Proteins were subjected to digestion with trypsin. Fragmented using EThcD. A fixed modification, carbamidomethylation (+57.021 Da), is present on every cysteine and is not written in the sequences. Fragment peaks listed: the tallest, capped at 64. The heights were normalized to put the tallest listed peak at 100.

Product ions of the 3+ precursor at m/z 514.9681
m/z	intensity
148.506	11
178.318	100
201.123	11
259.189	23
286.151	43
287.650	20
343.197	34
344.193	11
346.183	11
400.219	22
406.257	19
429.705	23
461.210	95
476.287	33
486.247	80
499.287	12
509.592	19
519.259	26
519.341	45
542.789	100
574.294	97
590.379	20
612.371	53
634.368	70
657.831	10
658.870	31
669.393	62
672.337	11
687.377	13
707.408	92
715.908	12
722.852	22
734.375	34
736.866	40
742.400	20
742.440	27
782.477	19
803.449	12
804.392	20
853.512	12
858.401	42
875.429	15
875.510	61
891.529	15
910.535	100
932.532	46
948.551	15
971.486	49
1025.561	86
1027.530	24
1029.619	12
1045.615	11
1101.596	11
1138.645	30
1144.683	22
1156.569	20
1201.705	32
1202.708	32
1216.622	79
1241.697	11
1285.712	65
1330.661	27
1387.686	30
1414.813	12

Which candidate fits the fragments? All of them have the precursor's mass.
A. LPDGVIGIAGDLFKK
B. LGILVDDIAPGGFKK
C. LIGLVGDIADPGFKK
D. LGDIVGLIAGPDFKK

Option A. b, y, c and z ions matched to peaks: 24 for A, 7 for B, 7 for C and 9 for D.

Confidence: almost certain
Labelled peaks: 259.189 is z2, 343.197 is c3, 400.219 is c4, 406.257 is z3, 499.287 is c5, 519.341 is z4, 612.371 is c6, 634.368 is z5, 658.870 is z13^2+, 669.393 is c7, 707.408 is y6, 782.477 is c8, 853.512 is c9, 875.510 is z8, 891.529 is y8, 910.535 is c10, 932.532 is z9, 948.551 is y9, 1025.561 is c11, 1045.615 is z10, 1138.645 is c12, 1144.683 is z11, 1201.705 is z12, 1202.708 is z12+H, 1285.712 is c13
Likely co-fragmented peptide: MLQEAVDALLDNGR, 3+, precursor 515.60. Ions: 346.183 is y3, 461.210 is y4, 574.294 is y5, 672.337 is b6, 687.377 is y6, 858.401 is b8, 971.486 is b9